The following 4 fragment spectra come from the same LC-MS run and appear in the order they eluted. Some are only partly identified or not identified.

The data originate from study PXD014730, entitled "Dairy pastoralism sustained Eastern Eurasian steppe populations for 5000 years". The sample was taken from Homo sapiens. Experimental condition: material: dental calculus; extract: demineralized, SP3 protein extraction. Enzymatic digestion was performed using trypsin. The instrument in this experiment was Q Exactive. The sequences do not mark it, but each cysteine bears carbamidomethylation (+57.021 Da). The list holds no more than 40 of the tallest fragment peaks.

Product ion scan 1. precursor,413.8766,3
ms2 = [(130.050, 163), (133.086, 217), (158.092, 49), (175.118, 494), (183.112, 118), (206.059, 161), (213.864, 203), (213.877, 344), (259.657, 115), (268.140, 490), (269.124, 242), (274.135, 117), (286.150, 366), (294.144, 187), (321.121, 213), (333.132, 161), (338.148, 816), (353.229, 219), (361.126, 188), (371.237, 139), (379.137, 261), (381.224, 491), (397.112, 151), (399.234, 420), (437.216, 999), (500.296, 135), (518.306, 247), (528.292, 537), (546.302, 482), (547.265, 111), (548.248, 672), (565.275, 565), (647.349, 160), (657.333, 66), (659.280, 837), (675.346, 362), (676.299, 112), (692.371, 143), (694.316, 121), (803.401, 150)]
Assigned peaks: {"y1 +R": 175.118, "y2 +M[+31.9898]": 338.148, "y3 +V": 437.216, "y4 +Q": 565.275, "y5 +E": 694.316, "b2 +ER": 286.150, "b3 +L": 399.234, "b4 +F": 546.302, "b5 +E": 675.346, "b6 +Q": 803.401, "y1-NH3": 158.092, "y2-NH3": 321.121, "y4-H2O": 547.265, "y4-NH3": 548.248, "b2-H2O": 268.140, "b2-NH3": 269.124, "b3-H2O": 381.224, "b4-H2O": 528.292, "b5-H2O": 657.333, "a3": 371.237, "a4": 518.306, "a5": 647.349}
Match: ERLFEQVM[+31.9898]R, probability 0.90

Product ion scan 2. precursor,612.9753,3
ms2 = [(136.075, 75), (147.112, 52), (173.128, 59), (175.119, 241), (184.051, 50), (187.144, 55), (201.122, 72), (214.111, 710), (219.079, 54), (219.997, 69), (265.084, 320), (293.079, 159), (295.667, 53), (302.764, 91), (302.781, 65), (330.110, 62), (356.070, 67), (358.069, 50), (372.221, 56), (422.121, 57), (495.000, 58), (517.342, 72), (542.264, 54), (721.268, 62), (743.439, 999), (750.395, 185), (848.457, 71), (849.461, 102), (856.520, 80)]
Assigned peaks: {"y1 +R": 175.119, "y4 +TLK": 517.342, "y6 +PE": 743.439, "y6 2+": 372.221, "y7 +L": 856.520, "b2 +M[+31.9898]E": 293.079, "b3 +E": 422.121, "b6 +VEA": 721.268, "a2": 265.084, "AM[+15.9949] internal": 219.079}
Match: M[+31.9898]EEVEAM[+15.9949]LLPETLKR, probability 0.90

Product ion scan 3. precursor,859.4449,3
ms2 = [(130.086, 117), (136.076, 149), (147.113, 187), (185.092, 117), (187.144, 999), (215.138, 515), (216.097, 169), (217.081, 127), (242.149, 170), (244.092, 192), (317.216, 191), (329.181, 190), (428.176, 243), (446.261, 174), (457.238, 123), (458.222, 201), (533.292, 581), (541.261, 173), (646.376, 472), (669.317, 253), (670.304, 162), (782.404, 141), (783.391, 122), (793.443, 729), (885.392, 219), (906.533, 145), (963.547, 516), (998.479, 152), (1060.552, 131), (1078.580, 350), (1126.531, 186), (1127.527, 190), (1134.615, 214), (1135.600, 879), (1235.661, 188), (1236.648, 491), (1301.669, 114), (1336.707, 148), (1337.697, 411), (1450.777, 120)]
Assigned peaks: {"y1 +K": 147.113, "y3 +GL": 317.216, "y4 +E": 446.261, "y5 +S": 533.292, "y6 +L": 646.376, "y7 +F": 793.443, "y8 +L": 906.533, "y9 +G": 963.547, "y10 +N[+0.9840]": 1078.580, "y11 +G": 1135.600, "y12 +T": 1236.648, "y13 +T": 1337.697, "y14 +L": 1450.777, "y20 2+": 1060.552, "b2 +TL": 215.138, "b3 +N": 329.181, "b4 +Q": 457.238, "b6 +PD": 669.317, "b8 +SQ[+0.9840]": 885.392, "b9 +L": 998.479, "b10 +Q": 1126.531, "y1-NH3": 130.086, "a2": 187.144, "SQ[+0.9840] internal": 217.081, "LQ internal": 242.149, "QPDS internal": 428.176, "SQ[+0.9840]LQ internal": 458.222, "PDSQ[+0.9840]LQ internal": 670.304, "b10 isotope": 1127.527}
Match: TLNQPDSQ[+0.9840]LQLTTGN[+0.9840]GLFLSEGLK, probability 0.65 / TLNQ[+0.9840]PDSQLQLTTGN[+0.9840]GLFLSEGLK, probability 0.30
The peaks do not settle the modification site.

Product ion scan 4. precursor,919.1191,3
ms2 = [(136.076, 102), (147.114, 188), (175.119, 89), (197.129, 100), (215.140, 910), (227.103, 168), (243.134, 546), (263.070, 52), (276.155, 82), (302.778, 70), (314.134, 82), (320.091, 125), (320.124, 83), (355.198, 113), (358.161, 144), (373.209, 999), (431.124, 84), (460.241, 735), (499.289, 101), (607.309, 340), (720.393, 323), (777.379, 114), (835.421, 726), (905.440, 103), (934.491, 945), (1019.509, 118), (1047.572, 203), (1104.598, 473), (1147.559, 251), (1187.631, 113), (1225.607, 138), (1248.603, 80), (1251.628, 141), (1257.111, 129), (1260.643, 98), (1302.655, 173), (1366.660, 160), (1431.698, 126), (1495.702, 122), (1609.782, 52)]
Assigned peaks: {"y1 +K": 147.114, "y2 +E": 276.155, "y3 +P": 373.209, "y4 +S": 460.241, "y5 +F": 607.309, "y6 +L": 720.393, "y7 +D": 835.421, "y8 +V": 934.491, "y9 +L": 1047.572, "y10 +G": 1104.598, "y11 +M[+15.9949]": 1251.628, "y12 +D": 1366.660, "y13 +Q[+0.9840]": 1495.702, "y22 2+": 1257.111, "b2 +IE": 243.134, "b3 +D": 358.161, "b9": 1019.509, "b10 +Q": 1147.559, "b11 +L": 1260.643, "y3-H2O": 355.198, "y11-CH4SO": 1187.631, "y12-CH4SO": 1302.655, "y13-CH4SO": 1431.698, "y22-NH3 2+": 1248.603, "a2": 215.140, "PE internal": 227.103, "DM[+15.9949] internal": 263.070, "SPE internal": 314.134, "DM[+15.9949]G internal": 320.091, "DGF internal": 320.124, "LKEQ internal": 499.289}
Match: IEDGFSLKEQLQ[+0.9840]DM[+15.9949]GLVDLFSPEK, probability 0.99